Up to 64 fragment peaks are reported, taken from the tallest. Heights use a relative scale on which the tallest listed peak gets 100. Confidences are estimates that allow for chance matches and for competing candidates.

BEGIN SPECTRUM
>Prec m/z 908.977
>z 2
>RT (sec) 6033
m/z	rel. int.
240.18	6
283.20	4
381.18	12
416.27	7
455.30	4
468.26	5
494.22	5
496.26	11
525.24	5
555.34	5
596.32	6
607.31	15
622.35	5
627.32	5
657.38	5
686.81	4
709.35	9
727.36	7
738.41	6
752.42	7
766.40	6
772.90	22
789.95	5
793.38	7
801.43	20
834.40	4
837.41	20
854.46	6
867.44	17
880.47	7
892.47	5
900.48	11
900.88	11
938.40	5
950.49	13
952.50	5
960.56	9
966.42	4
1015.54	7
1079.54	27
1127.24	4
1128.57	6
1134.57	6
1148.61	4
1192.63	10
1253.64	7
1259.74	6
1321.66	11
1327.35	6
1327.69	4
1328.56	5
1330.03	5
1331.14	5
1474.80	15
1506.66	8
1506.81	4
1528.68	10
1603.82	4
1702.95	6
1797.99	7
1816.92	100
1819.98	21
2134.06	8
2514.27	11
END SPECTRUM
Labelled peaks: 381.18 (y3) | 709.35 (y6) | 837.41 (y7) | 950.49 (y8) | 1079.54 (y9) | 1192.63 (y10) | 1321.66 (y11) | 738.41 (b7) | 867.44 (b8) | 793.38 (y14-NH3++) | 607.31 (b6-H2O) | 1816.92 (precursor)
Top hit: TLQ[Ammonia-loss]GLEIELQSQLSM[Oxidation]K
Certainty: 0.20
Alternatives: TIQ[Ammonia-loss]GLEIELQSQLSM[Oxidation]K, probability 0.20; other, probability 0.60
Precursor neutral mass: 1815.939 Da

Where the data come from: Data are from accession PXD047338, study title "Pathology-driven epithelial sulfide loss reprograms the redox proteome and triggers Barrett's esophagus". This one is from Homo sapiens. Sample conditions: material: esophageal biopsy. Protease for the digest: trypsin. Which instrument? timsTOF Pro 2.